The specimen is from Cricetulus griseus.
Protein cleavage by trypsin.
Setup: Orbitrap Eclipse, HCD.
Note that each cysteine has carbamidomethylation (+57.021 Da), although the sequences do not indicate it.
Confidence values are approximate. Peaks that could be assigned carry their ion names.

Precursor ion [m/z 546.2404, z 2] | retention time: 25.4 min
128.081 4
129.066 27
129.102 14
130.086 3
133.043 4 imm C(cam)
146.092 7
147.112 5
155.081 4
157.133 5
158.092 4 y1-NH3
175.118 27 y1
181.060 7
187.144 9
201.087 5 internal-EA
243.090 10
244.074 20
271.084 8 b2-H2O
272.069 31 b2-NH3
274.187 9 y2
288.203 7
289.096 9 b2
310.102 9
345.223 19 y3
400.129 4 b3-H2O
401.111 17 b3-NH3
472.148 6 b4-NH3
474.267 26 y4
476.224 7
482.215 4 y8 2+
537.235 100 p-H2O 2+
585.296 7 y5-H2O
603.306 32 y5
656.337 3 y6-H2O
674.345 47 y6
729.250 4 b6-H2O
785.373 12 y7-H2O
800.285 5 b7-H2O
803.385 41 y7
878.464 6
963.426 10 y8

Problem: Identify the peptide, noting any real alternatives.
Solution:
  QCEAEEAVR [almost certain, 99%]

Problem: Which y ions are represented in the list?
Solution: y1, y2, y3, y4, y5, y6, y7 and y8.

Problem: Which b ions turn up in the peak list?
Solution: b2.